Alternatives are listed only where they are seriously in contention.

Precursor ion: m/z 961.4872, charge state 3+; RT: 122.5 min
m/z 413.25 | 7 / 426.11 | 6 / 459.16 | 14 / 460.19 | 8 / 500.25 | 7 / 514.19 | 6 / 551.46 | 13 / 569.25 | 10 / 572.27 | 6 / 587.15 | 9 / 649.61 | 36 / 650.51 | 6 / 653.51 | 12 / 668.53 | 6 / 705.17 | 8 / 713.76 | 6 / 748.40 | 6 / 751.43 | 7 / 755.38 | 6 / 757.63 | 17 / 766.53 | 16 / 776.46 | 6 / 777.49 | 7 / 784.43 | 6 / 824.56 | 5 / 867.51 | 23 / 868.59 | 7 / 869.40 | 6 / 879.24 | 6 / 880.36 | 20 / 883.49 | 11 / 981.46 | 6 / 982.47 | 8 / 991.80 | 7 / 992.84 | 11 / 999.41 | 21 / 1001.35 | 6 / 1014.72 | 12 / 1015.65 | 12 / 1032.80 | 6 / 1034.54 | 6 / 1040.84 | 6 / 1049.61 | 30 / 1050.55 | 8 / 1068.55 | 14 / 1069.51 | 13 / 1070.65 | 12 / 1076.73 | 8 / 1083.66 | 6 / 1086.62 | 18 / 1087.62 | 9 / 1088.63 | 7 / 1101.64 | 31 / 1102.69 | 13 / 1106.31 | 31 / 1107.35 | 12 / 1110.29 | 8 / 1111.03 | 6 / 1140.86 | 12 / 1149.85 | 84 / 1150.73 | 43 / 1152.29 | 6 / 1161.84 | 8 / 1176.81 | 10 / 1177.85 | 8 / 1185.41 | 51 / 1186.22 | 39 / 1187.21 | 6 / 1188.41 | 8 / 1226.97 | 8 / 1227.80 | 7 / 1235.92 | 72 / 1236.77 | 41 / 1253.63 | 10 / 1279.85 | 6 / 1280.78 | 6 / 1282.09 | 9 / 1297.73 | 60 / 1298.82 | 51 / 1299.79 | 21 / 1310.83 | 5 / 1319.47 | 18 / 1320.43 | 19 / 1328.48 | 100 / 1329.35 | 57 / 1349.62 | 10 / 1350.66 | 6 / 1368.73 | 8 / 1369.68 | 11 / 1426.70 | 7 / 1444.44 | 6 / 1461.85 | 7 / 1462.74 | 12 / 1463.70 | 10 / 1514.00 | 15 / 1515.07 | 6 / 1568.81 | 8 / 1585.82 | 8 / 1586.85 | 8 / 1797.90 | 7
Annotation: y25^2 (1328.48), y21^2 (1149.85), y23^2 (1235.92), y12 (1297.73), y22^2 (1185.41), y12 isotope (1298.82), y12^2 (649.61), y20^2 (1106.31), y10 (1101.64), y8 (867.51), b10 or b19-18^2 (999.41), b11 (1086.62), y14^2 (757.63), y7 (766.53), b11-18 (1068.55), y10 isotope (1102.69), y10^2 (551.46), y6 (653.51), y9 (1014.72), b13 (1369.68), b11 isotope (1087.62), b15 isotope (1586.85), b15 (1585.82), b10-17 (982.47), b26^2 (1368.73), y13 (1426.70), y8 isotope (868.59), b4 (413.25), y10-18 (1083.66), b10-18 (981.46), y12-17 (1280.78), b5 (514.19)
Possible peptides:
1. VQGQTASNNVSPWSEPVSFTLNLAAHK [99%]
Matched intensity: 51%
Organism: Bdellovibrio bacteriovorus
Neutral mass: 2881.440 Da

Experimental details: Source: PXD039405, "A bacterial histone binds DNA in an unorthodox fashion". Whole cell extracts or sucrose-gradient fractions digested with LysC/trypsin (iST PreOmics kit); nano-LC C18 with DMSO/formic acid gradients; data-dependent positive mode on Q Exactive (HCD) or LTQ Orbitrap Velos (CID); MaxQuant label-free quantification. Recorded for this sample: organism: Bdellovibrio bacteriovorus; material: cells; extract: sucrose gradient top fraction (soluble cytosolic proteins); method: LTQ Orbitrap Velos, CID, 120 min stepped gradient. Proteins were subjected to digestion with trypsin. The technique used to fragment the peptides was CID. The fragment scans are low resolution (about ±0.5 m/z).